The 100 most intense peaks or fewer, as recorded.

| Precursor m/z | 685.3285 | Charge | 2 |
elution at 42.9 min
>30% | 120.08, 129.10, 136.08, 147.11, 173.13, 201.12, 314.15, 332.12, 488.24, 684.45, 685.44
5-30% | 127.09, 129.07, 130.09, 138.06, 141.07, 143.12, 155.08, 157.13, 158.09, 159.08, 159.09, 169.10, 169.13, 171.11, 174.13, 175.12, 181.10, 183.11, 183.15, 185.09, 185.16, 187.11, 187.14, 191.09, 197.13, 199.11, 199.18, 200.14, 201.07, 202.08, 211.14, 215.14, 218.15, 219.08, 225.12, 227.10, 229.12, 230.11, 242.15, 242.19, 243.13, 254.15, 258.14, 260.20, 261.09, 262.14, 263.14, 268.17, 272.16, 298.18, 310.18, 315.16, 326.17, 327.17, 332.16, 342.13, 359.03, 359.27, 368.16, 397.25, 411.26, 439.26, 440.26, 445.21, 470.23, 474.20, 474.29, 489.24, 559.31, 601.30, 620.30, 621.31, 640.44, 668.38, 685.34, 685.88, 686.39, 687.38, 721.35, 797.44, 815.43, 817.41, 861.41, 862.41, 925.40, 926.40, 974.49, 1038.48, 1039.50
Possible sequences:
#1 MSILGM(ox)TPGFGDK (confidence 0.99)
Backbone bonds with an ion: 6 of 12; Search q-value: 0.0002; Precursor neutral mass: 1368.642 Da; Cleavage: one end was not made by the enzyme
Marked peaks: imm(F) (120.08), y1-H2O (129.10), y1-NH3 (130.09), y1 (147.11), a2 (191.09), b2-H2O (201.07), b2 (219.08), y2 (262.14), y2 isotope (263.14), b3-H2O (314.15), b3 (332.16), internal PGFGD (474.20), y6 (620.30), y6 isotope (621.31), y7 (721.35), y9-CH4SO (861.41), y9-CH4SO isotope (862.41), y10-CH4SO (974.49)

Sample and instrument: The sample was prepared from Mus musculus. Sample conditions: material: kidney mitochondrial membranes; genotype: wild type; health: healthy; time: age 4-5 weeks. The peptides come from proteins digested with trypsin. Instrument: Q Exactive HF; fragmentation: HCD.